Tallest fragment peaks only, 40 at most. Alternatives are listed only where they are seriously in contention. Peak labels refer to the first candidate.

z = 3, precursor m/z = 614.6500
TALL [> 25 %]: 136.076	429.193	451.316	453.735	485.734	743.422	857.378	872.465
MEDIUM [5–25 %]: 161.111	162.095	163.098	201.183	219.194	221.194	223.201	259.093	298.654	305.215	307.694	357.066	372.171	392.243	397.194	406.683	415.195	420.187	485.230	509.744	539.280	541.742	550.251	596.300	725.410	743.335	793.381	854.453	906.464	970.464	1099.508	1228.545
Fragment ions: 451.316 y1, 307.694 y2^2+, 743.422 y3, 872.465 y4, 392.243 b1, 539.280 b2, 596.300 b3, 743.335 b4, 857.378 b5, 970.464 b6, 1099.508 b7, 1228.545 b8, 725.410 y3-H2O, 854.453 y4-H2O, 793.381 b5-CH4SO, 906.464 b6-CH4SO, 259.093 internal EE, 372.171 internal LEE, 136.076 Imm-Y, 305.215 intact tag
Plausible peptides: {"[iTRAQ8plex]-SM[Oxidation]GM[Oxidation]NLEEYK[iTRAQ8plex]": "90%"}
Elemental formula: C64[13C]14H128N18[15N]2O26S2
Monoisotopic mass: 1840.9160 Da
Precursor error: +6.6 ppm
Bonds covered: 9 of 9

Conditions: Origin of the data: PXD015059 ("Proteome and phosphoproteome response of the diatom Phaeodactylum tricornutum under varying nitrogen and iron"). The sample analysed here came from Phaeodactylum tricornutum. Sample conditions: material: cells; fraction: fraction 4. Instrument: LTQ Orbitrap Velos.